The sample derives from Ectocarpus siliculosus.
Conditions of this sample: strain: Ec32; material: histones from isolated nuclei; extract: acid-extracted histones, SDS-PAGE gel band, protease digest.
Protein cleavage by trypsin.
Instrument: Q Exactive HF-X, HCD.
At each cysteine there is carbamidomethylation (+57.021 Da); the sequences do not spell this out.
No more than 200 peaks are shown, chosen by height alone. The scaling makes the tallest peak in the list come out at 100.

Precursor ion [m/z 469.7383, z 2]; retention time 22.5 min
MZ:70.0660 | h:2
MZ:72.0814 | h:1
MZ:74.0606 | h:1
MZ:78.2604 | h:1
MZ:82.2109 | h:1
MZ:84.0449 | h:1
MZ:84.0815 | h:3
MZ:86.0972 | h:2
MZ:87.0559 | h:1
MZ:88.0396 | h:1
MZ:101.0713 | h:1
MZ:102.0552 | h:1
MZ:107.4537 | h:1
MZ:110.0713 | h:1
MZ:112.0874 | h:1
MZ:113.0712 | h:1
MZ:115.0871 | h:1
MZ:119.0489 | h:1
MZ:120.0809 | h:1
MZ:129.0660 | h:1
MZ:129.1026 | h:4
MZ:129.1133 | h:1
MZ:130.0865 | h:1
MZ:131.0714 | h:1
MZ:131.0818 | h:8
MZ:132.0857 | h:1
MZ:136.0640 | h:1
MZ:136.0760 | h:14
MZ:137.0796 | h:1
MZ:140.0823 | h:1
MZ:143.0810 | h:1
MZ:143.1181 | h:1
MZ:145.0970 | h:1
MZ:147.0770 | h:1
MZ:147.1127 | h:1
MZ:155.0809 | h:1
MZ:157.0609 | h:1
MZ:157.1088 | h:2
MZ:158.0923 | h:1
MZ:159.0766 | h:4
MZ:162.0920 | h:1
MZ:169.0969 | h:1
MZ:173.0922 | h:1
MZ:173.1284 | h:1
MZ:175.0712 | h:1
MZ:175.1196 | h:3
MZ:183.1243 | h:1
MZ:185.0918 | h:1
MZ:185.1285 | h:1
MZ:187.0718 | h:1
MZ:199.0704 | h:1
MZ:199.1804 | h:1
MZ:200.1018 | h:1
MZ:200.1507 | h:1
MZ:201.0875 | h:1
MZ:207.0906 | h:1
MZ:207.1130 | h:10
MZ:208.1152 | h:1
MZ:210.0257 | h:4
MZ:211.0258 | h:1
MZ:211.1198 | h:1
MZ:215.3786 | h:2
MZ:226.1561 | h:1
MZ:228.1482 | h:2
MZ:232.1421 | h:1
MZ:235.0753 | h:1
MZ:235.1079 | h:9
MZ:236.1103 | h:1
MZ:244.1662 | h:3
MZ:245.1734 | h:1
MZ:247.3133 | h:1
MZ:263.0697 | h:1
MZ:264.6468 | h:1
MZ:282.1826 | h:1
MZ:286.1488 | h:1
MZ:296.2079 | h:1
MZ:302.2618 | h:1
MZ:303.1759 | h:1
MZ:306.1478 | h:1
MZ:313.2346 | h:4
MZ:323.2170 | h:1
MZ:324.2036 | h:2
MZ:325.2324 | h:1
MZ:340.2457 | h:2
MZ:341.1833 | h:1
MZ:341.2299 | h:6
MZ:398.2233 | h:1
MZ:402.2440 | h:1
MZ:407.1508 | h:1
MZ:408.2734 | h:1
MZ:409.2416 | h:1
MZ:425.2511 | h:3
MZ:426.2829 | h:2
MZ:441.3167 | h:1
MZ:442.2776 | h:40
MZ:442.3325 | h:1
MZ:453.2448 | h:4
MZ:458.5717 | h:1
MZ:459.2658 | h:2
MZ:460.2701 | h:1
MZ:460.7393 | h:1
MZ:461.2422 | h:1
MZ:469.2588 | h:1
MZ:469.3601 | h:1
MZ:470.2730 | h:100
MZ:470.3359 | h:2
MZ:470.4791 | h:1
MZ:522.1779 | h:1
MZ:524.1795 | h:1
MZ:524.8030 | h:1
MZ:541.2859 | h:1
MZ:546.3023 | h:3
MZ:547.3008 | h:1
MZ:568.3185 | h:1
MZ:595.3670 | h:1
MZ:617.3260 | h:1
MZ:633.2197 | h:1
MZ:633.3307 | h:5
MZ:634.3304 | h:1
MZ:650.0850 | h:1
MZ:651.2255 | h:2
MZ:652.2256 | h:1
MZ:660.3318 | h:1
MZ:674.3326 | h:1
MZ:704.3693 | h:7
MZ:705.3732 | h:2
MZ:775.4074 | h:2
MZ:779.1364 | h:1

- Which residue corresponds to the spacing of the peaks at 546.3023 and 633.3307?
  Gap: 87.0284 | Match: serine (S) | Residue mass: 87.0320

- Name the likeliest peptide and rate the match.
  YAASSGVAGR
How sure: 0.99
Other contenders: none

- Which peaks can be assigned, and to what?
  72.0814 immonium V; 112.0874 immonium R-NH3; 129.1133 immonium R; 136.0760 immonium Y; 137.0796 immonium Y isotope; 157.1088 y1-H2O; 158.0923 y1-NH3; 175.1196 y1; 207.1130 a2; 208.1152 a2 isotope; 232.1421 y2; 235.1079 b2; 236.1103 b2 isotope; 264.6468 y6-H2O++; 286.1488 y3-NH3; 303.1759 y3; 306.1478 b3; 402.2440 y4; 459.2658 y5; 460.2701 y5 isotope; 460.7393 precursor-H2O++; 461.2422 precursor-H2O++ isotope; 546.3023 y6; 547.3008 y6 isotope; 633.3307 y7; 634.3304 y7 isotope; 704.3693 y8; 705.3732 y8 isotope; 775.4074 y9

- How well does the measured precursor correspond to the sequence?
  Calculation gives m/z 469.7381, hence an error of +0.3 ppm.

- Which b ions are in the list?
  b2 and b3.